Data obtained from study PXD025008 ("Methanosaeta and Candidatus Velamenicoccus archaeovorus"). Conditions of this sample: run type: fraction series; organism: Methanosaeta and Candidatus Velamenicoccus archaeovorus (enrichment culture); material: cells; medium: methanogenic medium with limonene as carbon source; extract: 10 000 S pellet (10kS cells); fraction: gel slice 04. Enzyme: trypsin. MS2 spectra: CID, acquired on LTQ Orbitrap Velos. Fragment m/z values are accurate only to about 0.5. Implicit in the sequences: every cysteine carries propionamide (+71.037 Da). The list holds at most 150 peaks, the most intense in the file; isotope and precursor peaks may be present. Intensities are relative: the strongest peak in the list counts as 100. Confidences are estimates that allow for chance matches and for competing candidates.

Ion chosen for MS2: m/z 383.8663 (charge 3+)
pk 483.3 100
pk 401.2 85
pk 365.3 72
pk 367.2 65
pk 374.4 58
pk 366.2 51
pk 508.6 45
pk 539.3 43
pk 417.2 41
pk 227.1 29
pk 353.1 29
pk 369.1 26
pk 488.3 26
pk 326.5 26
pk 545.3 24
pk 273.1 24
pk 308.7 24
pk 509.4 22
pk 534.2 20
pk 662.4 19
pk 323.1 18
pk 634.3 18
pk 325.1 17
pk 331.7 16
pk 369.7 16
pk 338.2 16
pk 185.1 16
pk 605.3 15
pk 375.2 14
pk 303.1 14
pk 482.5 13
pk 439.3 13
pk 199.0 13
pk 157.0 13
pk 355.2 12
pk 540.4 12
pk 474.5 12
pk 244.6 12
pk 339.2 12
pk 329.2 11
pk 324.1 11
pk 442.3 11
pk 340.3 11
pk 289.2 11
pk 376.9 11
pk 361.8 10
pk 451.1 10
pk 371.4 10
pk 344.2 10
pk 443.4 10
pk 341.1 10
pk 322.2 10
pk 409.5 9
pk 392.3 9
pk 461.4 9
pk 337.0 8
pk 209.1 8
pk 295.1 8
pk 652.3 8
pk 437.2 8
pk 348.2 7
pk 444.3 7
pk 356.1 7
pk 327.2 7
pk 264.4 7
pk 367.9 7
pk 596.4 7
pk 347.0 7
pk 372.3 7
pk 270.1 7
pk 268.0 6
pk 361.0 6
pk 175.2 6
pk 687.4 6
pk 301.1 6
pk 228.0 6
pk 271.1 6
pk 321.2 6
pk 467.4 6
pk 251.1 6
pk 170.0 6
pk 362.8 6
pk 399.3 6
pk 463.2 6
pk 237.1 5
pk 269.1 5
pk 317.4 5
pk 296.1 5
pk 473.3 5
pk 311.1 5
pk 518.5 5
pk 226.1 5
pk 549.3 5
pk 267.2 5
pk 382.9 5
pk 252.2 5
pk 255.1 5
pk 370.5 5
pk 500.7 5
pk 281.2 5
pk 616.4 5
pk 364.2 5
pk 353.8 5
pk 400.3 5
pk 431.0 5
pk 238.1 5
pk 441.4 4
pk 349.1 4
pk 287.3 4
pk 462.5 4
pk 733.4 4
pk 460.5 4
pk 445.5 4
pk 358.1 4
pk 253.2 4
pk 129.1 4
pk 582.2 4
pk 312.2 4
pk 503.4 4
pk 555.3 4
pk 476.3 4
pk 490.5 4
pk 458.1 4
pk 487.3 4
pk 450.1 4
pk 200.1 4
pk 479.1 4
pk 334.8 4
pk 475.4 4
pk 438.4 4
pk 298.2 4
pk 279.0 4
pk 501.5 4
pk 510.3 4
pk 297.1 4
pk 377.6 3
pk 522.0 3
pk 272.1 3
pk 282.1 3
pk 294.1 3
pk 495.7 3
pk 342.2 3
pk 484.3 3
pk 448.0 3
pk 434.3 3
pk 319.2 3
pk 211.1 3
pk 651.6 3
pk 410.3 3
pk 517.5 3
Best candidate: ALFMAAGAQNR
Probability: 99%
Calculated mass: 1148.5761 Da | Precursor error: +0.9 ppm | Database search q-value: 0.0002 | Precursor neutral mass: 1148.577 Da
Explained peaks:
175.2	y1
289.2	y2
417.2	y3
488.3	y4
545.3	y5
273.1	y5++
616.4	y6
308.7	y6++
687.4	y7
344.2	y7++
483.3	y9++
185.1	b2
463.2	b4
534.2	b5
605.3	b6
303.1	b6++
662.4	b7
331.7	b7++
733.4	b8
367.2	b8++